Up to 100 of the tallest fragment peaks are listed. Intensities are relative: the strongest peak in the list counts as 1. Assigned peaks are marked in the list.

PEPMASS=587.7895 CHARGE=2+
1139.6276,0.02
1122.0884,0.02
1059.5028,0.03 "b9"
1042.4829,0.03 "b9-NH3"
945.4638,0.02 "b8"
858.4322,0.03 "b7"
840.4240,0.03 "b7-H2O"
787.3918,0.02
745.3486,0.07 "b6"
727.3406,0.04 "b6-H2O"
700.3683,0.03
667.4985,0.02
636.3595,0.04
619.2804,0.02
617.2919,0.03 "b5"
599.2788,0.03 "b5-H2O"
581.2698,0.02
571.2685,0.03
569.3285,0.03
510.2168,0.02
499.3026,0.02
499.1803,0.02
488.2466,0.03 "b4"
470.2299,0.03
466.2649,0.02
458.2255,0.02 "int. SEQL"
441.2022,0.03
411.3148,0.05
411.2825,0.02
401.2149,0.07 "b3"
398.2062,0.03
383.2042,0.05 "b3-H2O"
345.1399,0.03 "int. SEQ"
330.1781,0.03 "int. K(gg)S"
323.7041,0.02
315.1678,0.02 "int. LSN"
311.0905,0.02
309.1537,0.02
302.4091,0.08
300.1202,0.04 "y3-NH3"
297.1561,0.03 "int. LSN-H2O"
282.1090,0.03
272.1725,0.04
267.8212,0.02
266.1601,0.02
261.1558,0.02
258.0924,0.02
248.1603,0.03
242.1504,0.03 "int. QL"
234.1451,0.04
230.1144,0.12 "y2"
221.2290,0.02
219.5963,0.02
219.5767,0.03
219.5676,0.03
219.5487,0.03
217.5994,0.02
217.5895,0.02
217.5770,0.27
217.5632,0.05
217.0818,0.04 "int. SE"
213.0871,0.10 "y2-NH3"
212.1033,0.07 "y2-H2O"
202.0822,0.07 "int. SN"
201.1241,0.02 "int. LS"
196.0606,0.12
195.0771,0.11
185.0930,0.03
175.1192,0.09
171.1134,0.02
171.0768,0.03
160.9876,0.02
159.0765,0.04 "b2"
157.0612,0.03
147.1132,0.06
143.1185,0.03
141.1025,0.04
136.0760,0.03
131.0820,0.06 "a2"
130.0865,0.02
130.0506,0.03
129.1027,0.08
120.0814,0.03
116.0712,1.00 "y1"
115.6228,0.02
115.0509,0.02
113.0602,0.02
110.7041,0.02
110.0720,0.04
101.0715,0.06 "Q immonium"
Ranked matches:
#1 GTK(gg)SEQLSNP | 99%
Elemental formula: C47H79N15O20
Intensity explained: 50%
Species: Homo sapiens
Measured neutral mass: 1173.564 Da

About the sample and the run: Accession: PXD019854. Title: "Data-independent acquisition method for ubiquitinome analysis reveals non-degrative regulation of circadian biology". The sample material stems from Homo sapiens. Proteolysis: trypsin. Note that the data were acquired on Q Exactive with HCD fragmentation.